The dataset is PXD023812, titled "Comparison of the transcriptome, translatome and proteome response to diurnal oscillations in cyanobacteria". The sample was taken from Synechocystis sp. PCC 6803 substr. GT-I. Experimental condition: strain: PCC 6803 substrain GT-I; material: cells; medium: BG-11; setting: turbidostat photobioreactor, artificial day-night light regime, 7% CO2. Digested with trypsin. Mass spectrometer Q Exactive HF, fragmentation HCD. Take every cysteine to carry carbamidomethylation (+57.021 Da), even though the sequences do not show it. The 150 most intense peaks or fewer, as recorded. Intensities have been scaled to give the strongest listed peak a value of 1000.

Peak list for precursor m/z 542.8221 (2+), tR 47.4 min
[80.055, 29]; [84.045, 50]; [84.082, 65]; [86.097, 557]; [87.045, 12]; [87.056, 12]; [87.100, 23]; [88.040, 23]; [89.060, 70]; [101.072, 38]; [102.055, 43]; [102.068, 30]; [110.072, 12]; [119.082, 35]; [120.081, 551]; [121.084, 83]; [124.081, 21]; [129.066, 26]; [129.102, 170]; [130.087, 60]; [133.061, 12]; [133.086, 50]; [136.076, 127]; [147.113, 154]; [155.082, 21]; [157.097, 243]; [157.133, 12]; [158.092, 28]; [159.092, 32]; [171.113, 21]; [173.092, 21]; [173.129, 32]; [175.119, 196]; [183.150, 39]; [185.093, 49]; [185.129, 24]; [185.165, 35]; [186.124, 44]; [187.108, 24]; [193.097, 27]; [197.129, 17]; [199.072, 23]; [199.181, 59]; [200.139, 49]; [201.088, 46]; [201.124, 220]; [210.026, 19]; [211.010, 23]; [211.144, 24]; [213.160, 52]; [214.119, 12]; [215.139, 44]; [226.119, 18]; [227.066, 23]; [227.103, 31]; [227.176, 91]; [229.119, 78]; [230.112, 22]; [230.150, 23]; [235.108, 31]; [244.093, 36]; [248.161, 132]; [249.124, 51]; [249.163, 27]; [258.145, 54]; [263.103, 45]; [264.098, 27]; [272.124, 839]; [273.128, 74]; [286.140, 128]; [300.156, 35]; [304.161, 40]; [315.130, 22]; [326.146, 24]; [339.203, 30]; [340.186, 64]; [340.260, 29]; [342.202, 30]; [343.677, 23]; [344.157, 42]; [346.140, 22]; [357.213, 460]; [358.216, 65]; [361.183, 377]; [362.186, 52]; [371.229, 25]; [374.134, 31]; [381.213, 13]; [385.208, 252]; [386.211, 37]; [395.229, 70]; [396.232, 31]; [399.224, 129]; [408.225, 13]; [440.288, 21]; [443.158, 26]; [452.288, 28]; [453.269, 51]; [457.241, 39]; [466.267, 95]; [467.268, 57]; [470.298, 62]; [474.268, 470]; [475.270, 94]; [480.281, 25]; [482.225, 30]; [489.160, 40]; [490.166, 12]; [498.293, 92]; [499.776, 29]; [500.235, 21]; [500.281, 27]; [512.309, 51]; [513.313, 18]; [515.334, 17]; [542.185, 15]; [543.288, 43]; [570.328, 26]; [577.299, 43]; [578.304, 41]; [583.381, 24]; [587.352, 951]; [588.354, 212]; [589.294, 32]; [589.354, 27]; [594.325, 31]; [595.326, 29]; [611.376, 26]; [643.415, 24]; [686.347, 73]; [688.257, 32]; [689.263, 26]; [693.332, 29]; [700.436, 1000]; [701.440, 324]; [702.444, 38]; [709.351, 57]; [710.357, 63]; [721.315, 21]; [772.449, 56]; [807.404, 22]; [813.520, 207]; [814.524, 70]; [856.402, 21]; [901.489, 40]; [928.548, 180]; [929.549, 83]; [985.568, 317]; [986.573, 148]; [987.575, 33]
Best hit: VGDIILLGER - secure, 99%
Formula: C48H85N13O15; Mass error: +0.8 ppm; Explained intensity: 68%; Bonds covered: 9 of 9; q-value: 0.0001; Source protein: Sll1252 protein (sll1252, P74082); Protein positions: 122-131; Neutral mass: 1083.630 Da; Order not fixed by the main ion series: none
Interpreted peaks: [(84.05, "E-H2O immonium"), (86.10, "L/I immonium"), (87.10, "L/I immonium 13C"), (88.04, "D immonium"), (102.06, "E immonium"), (129.10, "a2+"), (157.10, "b2+"), (158.09, "y1-NH3+"), (171.11, "internal-LG"), (175.12, "y1+"), (199.18, "internal-II-CO"), (201.12, "internal-DI-CO"), (227.18, "internal-II"), (229.12, "internal-DI"), (272.12, "b3+"), (273.13, "b3+ 13C"), (286.14, "internal-GDI"), (300.16, "internal-LGE"), (304.16, "y2+"), (340.26, "internal-IIL"), (342.20, "internal-DII"), (344.16, "y3-NH3+"), (357.21, "a4+"), (358.22, "a4+ 13C"), (361.18, "y3+"), (362.19, "y3+ 13C"), (385.21, "b4+"), (386.21, "b4+ 13C"), (399.22, "internal-GDII"), (457.24, "y4-NH3+"), (470.30, "a5+"), (474.27, "y4+"), (475.27, "y4+ 13C"), (480.28, "b5-H2O+"), (498.29, "b5+"), (570.33, "y5-NH3+"), (583.38, "a6+"), (587.35, "y5+"), (588.35, "y5+ 13C"), (589.35, "y5+ 13C2"), (611.38, "b6+"), (700.44, "y6+"), (701.44, "y6+ 13C"), (702.44, "y6+ 13C2"), (813.52, "y7+"), (814.52, "y7+ 13C"), (928.55, "y8+"), (929.55, "y8+ 13C"), (985.57, "y9+"), (986.57, "y9+ 13C"), (987.58, "y9+ 13C2")]